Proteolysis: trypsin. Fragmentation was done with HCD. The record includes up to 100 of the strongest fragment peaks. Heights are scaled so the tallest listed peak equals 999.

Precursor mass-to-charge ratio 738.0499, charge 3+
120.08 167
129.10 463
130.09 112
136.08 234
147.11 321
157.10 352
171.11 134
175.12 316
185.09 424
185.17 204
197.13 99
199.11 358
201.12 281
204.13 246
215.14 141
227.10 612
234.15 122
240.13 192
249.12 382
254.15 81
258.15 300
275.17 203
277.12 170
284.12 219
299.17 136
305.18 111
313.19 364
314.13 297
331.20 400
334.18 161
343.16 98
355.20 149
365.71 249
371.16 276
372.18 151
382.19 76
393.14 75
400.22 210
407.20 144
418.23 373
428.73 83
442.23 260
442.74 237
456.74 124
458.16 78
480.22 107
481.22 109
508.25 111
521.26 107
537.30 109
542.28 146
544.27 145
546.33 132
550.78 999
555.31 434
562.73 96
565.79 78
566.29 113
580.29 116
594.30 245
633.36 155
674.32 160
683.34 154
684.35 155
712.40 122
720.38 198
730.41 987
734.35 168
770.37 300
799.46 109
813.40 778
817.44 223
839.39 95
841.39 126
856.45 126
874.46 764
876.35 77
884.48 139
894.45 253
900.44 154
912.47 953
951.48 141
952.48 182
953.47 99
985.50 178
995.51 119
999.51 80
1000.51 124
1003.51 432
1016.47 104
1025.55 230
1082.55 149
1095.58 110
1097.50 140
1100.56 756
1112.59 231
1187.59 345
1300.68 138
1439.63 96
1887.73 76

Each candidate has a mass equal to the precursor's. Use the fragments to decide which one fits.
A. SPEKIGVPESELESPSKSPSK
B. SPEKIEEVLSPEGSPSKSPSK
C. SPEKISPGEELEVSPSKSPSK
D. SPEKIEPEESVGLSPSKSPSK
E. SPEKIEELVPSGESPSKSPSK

Answer: B (SPEKIEEVLSPEGSPSKSPSK).

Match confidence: 99%
Interpreted peaks: y11++ = 550.78, y7 = 730.41, b8 = 912.47, b7 = 813.40, y9 = 874.46, y11 = 1100.56, PE internal = 227.10, y1-H2O = 129.10, b5 = 555.31, y10 = 1003.51, b2 = 185.09, y3 = 331.20, y4 = 418.23, y3-H2O = 313.19, PE-CO internal = 199.11, a2 = 157.10, y12 = 1187.59, y1 = 147.11, EK internal = 258.15, b3 = 314.13, LS internal = 201.12, SPEG internal = 371.16, b4 = 442.23, b8-H2O = 894.45, y7++ = 365.71, y12++ = 594.30, b10 = 1112.59, b9 = 1025.55, y8 = 817.44, PEG internal = 284.12, y4-H2O = 400.22, EK-H2O internal = 240.13, y10-H2O = 985.50, y6 = 633.36, b6 = 684.35, IEE internal = 372.18, PEK internal = 355.20, y11-H2O = 1082.55, b7++ = 407.20, a8 = 884.48, y13 = 1300.68, y5 = 546.33, y9-H2O = 856.45, b8++ = 456.74, y7-H2O = 712.40, y2 = 234.15, y1-NH3 = 130.09, b5-H2O = 537.30, y9-H2O++ = 428.73